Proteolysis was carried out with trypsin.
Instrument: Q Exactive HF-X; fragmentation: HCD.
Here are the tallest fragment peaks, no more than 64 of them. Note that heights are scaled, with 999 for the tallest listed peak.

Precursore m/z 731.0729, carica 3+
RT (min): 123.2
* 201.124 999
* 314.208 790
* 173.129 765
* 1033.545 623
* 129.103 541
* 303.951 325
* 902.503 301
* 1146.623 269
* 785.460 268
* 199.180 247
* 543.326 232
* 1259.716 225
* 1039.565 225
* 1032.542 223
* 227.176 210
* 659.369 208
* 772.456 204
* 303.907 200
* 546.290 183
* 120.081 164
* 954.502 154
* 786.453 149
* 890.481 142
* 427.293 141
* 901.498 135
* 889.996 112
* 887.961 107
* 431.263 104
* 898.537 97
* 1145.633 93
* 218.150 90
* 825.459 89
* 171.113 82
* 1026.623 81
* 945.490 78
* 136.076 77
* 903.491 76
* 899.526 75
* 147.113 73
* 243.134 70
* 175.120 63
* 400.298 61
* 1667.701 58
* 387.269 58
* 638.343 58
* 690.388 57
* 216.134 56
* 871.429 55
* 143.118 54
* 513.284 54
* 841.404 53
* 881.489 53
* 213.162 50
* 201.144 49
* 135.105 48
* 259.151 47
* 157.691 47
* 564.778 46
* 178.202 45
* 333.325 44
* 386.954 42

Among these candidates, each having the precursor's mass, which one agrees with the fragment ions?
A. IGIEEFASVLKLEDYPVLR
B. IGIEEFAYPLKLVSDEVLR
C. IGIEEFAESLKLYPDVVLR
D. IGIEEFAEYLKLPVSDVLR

Answer: D
Matches among the b and y ions: 7 for A, 7 for B, 7 for C and 10 for D.

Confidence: 0.99
Peak labels: 120.081 [immonium F], 136.076 [immonium Y], 143.118 [a2], 171.113 [b2], 175.120 [y1], 387.269 [y3], 638.343 [b11-H2O^2], 785.460 [y7], 825.459 [y14^2], 871.429 [b8-H2O], 881.489 [y15-NH3^2], 889.996 [y15^2], 898.537 [y8], 945.490 [y16-H2O^2], 954.502 [y16^2], 1026.623 [y9], 1039.565 [y18^2]